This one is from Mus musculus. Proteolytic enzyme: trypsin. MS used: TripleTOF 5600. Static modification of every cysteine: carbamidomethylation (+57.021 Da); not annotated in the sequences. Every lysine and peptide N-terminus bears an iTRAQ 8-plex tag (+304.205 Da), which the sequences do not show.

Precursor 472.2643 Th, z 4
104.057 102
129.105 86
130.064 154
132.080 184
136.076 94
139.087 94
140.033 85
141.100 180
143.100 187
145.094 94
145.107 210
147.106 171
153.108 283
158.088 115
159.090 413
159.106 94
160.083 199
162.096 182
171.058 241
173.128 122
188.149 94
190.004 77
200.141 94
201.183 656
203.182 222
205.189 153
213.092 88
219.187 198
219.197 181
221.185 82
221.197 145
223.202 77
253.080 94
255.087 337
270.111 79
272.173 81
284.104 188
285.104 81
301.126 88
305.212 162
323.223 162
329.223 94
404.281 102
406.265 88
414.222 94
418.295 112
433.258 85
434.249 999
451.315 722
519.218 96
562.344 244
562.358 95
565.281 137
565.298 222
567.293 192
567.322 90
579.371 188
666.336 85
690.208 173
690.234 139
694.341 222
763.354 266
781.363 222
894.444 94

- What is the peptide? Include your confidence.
  EMESIWNLQK
Assignment confidence: very strong, 99%

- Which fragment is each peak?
  451.315 → y1
579.371 → y2
434.249 → b1
565.298 → b2
694.341 → b3
781.363 → b4
894.444 → b5
562.344 → y2-NH3
763.354 → b4-H2O
666.336 → a3
159.090 → imm(W)
305.212 → cleaved tag

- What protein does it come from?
  FMR1-interacting protein NUFIP2 (Nufip2, Q5F2E7), residues 665 to 674.

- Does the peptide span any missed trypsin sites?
  No, none.